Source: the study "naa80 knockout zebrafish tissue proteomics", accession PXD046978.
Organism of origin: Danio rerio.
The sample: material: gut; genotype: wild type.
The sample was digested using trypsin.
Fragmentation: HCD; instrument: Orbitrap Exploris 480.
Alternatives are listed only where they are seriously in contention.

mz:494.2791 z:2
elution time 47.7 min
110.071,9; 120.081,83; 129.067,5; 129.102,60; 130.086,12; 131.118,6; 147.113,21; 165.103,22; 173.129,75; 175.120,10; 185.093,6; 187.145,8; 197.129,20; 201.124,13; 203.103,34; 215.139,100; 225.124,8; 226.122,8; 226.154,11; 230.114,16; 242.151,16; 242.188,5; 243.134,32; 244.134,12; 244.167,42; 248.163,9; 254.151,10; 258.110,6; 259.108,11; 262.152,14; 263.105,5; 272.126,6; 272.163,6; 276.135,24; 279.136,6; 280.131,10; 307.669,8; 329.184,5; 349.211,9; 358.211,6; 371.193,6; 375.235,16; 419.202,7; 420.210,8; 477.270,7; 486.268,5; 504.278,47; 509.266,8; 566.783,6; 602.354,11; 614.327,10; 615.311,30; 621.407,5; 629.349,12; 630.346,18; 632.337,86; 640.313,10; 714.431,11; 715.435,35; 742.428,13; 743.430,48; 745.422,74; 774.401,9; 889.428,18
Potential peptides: {"EIIQEISR": "fairly high"}
Mods: none
Formula: C42H74N12O15
Theoretical neutral mass: 986.5397 Da
Error: +4.0 ppm
Bonds covered: 6 of 7
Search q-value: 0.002
Observed mass: 986.544 Da
Interpreted peaks: y1 (175.120), y2 (262.152), y3 (375.235), y4 (504.278), y5 (632.337), y6 (745.422), b2 (243.134), y3-NH3 (358.211), y4-H2O (486.268), y5-H2O (614.327), y5-NH3 (615.311), y5-H2O++ (307.669), b2-H2O (225.124), a2 (215.139), IQE internal (371.193)